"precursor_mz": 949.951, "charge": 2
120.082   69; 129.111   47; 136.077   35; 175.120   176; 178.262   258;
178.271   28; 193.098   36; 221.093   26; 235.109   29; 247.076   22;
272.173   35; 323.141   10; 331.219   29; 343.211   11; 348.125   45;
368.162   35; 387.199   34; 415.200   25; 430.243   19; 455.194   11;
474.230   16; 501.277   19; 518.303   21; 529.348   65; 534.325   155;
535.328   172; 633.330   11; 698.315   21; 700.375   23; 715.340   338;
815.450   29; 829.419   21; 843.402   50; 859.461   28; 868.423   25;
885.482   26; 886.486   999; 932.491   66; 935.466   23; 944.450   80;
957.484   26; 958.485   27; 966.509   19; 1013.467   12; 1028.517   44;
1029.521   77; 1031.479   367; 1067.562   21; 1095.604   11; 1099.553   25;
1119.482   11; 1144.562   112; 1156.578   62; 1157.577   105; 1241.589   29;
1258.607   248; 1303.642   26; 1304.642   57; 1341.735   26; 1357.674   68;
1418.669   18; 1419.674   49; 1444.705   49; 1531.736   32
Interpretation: GYFSSVNISTQPGSSPDR, 0.99
Mods: none
Elemental formula: C81H123N23O30
Theoretical neutral mass: 1897.8806 Da
Explained intensity: 40%
Cleavages seen: 13 of 17
Source protein: Outer membrane protein assembly factor BamA (omp1, Q2K8Y0)
Residues: 406-423
Species: Rhizobium etli
Cleavage: one end was not made by the enzyme
Fragment matches:
ion	m/z
y10	1031.479
y7	715.340
y12	1258.607
y1	175.120
y11	1144.562
y9	944.450
Imm-F	120.082
y13	1357.674
y8	843.402
y14	1444.705
a2	193.098
b3	368.162
Imm-Y	136.077
y3	387.199
y15	1531.736
y12-NH3	1241.589
b2	221.093
b8	868.423
y7-NH3	698.315
y4	474.230
y10-H2O	1013.467
b4	455.194

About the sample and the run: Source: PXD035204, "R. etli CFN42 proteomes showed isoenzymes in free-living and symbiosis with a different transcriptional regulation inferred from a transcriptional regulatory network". Sample from Rhizobium etli CFN 42. Peptides were generated by digestion with trypsin. Run on LTQ, fragmented with HCD.